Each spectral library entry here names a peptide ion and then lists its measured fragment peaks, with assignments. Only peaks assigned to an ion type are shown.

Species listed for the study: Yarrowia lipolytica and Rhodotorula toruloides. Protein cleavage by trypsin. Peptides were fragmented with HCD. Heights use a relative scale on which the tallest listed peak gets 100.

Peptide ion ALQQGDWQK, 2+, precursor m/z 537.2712
129.1011 11 y1-H2O
130.0852 6 y1-NH3
147.1115 20 y1
157.1323 100 a2
159.0906 4 imm(W)
185.1272 43 b2
242.1484 12 LQ internal
257.1230 13 QQ internal
257.1593 4 y2-H2O
258.1436 10 y2-NH3
275.1699 12 y2
285.1903 2 a3
313.1855 21 b3
315.1436 6 WQ internal
370.2097 2 LQQ internal
436.2053 93 y7-H2O^2+
436.6982 21 y7-NH3^2+
441.2442 5 b4
445.2106 33 y7^2+
461.2495 23 y3
487.1934 3 QGDW internal
493.2388 5 y8-NH3^2+
501.7526 12 y8^2+
528.2669 2 precursor-H2O^2+
528.7612 4 precursor-NH3^2+
576.2770 8 y4
616.2711 6 y5-NH3
633.2977 86 y5
743.3398 14 y6-H2O
744.3289 40 y6-NH3
761.3553 81 y6
799.3731 3 b7
871.4036 15 y7-H2O
872.3874 72 y7-NH3
889.4135 68 y7
927.4283 4 b8
ID confidence: almost certain

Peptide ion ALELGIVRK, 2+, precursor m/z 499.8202
129.1019 2 y1-H2O
147.1125 4 y1
157.1332 78 a2
185.1282 63 b2
215.1387 8 LE-CO internal
243.1340 9 LE internal
286.1784 2 a3
286.6977 3 y5^2+
303.2137 5 y2
314.1712 46 b3
343.2401 9 y6^2+
398.7558 30 y7-H2O^2+
402.2828 13 y3
407.7610 40 y7^2+
426.7719 2 b8^2+
427.2545 5 b4
464.3031 20 y8^2+
484.2765 5 b5
490.8156 5 precursor-H2O^2+
515.3661 12 y4
555.3609 2 y5-NH3
572.3878 100 y5
597.3619 2 b6
685.4717 76 y6
796.5039 9 y7-H2O
814.5138 92 y7
852.5290 4 b8
ID confidence: almost certain

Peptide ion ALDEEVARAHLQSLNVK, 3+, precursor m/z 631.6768
110.0703 2 imm(H)
129.1011 3 y1-H2O
130.0850 2 y1-NH3
147.1116 4 y1
157.1323 33 a2
185.1272 11 b2
229.1171 2 LD internal
245.0754 3 DE internal
246.1799 2 y2
300.1541 6 b3
360.2230 2 y3
374.1169 2 DEE internal
429.1973 1 b4
469.7746 1 y8^2+
531.9612 4 y14^3+
546.7743 6 b10^2+
558.2397 2 b5
560.3376 4 y5
570.3026 10 y15^3+
583.3427 2 y10^2+
603.3151 3 b11^2+
607.9976 15 y16^3+
618.8600 10 y11^2+
625.6729 6 precursor-H2O^3+
659.8745 2 y12-NH3^2+
667.3445 3 b12^2+
668.3951 15 y12^2+
671.3752 1 y6-NH3
688.3975 6 y6
701.8568 1 b13-H2O^2+
710.8594 2 b13^2+
732.9139 18 y13^2+
758.3994 2 b14-H2O^2+
788.4338 3 y14-H2O^2+
788.9231 3 y14-NH3^2+
797.4371 23 y14^2+
801.4805 7 y7
824.4241 10 b15^2+
845.9445 5 y15-H2O^2+
846.4415 8 y15-NH3^2+
854.9500 100 y15^2+
873.9567 5 b16^2+
911.4918 5 y16^2+
955.4816 4 b9
1092.5369 3 b10
ID confidence: almost certain

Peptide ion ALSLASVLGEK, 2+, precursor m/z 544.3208
129.1018 2 y1-H2O
147.1125 2 y1
157.1333 55 a2
173.1282 11 LS-CO internal
185.1283 24 b2
201.1231 8 LS internal
254.1498 11 b3-H2O
258.1447 1 y2-H2O
272.1607 16 b3
333.1770 7 y3
343.1981 2 y7-H2O^2+
357.2486 1 a4
367.2342 6 b4-H2O
385.2471 1 b4
438.2723 2 b5-H2O
443.2550 5 y9-H2O^2+
446.2616 8 y4
452.2622 2 y9^2+
456.2796 1 b5
499.8003 1 y10-H2O^2+
508.8021 1 y10^2+
535.3154 8 precursor-H2O^2+
632.3616 26 y6
703.3980 57 y7
816.4809 21 y8
885.4981 5 y9-H2O
903.5121 100 y9
ID confidence: almost certain

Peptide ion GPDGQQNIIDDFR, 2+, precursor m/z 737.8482
127.0859 19 a2
155.0811 11 b2
175.1181 11 y1
213.0865 5 PD internal
252.0977 5 b3-H2O
270.1077 27 b3
322.1867 100 y2
327.1314 11 b4
398.1659 6 PDGQ internal
437.2137 19 y3
438.1600 20 b5-NH3
455.1888 15 b5
552.2411 43 y4
566.2166 6 b6-NH3
583.2460 10 b6
665.3245 74 y5
680.2626 15 b7-NH3
709.3436 19 y12^2+
728.8434 22 precursor-H2O^2+
729.3367 33 precursor-NH3^2+
778.4065 36 y6
782.3773 5 a8
793.3451 16 b8-NH3
810.3707 9 b8
875.4233 6 y7-NH3
892.4486 70 y7
906.4240 5 b9-NH3
923.4545 13 b9
1002.4972 8 y8-H2O
1003.4815 24 y8-NH3
1020.5063 67 y8
1038.4773 6 b10
1131.5494 5 y9-NH3
1135.5101 4 b11-H2O
1148.5703 14 y9
1153.5054 25 b11
1205.5878 38 y10
1303.5886 8 y11-NH3
1320.6105 32 y11
ID confidence: almost certain